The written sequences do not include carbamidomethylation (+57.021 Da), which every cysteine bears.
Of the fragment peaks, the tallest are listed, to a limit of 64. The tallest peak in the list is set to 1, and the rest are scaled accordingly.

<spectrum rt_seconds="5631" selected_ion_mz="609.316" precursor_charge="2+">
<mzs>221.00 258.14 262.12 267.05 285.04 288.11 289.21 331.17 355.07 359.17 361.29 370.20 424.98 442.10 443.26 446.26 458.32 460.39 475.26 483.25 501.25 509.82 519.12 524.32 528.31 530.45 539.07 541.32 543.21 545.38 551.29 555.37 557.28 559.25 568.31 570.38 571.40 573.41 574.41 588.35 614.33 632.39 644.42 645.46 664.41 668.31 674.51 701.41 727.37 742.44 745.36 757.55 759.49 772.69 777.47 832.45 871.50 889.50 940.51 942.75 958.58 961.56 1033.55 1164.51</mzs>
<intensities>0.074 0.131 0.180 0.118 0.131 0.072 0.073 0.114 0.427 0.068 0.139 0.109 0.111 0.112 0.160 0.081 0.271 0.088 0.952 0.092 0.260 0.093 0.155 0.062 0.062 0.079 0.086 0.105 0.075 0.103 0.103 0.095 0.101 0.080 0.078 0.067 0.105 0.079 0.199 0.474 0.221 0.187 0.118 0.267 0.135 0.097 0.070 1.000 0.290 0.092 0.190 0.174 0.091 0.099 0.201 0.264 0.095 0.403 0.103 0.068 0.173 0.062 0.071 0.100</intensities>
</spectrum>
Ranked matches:
1. SPSSSPTKSPSR [good]
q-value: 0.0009
Interpreted peaks:
262.12	y2
331.17	a4
446.26	b5 or y4
543.21	b6
574.41	y5
644.42	b7
772.69	y7 or b8
1033.55	y10

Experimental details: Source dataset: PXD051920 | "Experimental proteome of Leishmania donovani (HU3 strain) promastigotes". In terms of species, the sample is from Leishmania donovani. Proteins were digested with trypsin. Measurements were performed with LTQ Orbitrap Velos as the instrument. Expect fragment mass errors of up to 0.5 m/z.